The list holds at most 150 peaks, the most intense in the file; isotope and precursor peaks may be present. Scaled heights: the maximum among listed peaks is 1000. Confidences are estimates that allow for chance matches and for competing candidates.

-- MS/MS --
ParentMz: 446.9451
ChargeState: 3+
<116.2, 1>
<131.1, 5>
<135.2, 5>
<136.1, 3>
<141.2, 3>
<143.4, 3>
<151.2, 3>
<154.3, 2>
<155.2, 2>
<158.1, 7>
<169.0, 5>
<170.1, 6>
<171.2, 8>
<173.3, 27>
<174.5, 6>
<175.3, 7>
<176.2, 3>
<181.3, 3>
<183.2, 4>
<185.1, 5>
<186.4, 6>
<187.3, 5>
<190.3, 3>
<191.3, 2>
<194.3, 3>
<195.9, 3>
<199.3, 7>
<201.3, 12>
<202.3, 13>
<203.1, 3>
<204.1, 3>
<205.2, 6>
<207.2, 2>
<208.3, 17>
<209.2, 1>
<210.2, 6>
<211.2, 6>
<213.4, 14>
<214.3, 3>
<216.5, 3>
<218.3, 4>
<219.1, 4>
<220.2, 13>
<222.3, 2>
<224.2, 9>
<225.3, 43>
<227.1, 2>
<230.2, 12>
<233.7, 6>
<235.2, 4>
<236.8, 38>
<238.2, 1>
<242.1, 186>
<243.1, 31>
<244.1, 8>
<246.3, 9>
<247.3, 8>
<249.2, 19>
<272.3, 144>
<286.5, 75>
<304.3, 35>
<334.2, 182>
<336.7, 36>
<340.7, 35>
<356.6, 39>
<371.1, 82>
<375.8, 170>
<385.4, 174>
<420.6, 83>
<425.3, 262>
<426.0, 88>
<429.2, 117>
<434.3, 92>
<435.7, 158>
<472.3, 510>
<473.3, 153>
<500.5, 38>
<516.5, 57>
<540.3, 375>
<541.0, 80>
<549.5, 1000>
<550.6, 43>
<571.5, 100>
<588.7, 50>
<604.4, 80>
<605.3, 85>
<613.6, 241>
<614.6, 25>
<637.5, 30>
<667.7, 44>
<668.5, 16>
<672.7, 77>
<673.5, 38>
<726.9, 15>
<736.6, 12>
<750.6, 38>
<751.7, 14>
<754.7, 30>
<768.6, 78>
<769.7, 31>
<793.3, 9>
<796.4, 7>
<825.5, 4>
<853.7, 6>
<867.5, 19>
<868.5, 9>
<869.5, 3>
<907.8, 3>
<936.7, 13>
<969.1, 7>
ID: [Acetyl]-QSLAKPQKKIR - 95%
PTMs: acetylation on the N-terminus | Elemental formula: C59H107N19O16 | Calculated mass: 1337.8143 Da | Precursor error: -0.6 ppm | Backbone bonds with an ion: 3 of 10 | Protein match: MFLJ00307 protein (mFLJ00307, Q6KAN3) | Location: 1-11 | Observed mass: 1337.813 Da
Annotated peaks:
mz,ion
334.2,b6^2+
336.7,y5^2+
371.1,b3
385.4,y6^2+
425.3,b4-NH3

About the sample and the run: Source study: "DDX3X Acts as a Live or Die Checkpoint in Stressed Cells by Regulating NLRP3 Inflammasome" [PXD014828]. The sample was sourced from Mus musculus. Experimental condition: material: bone marrow-derived macrophages; extract: antibody immunoprecipitate, in-gel trypsin/LysC digest. Cleavage enzyme: trypsin. Run on Q Exactive. Fragment tolerance: 0.5 m/z.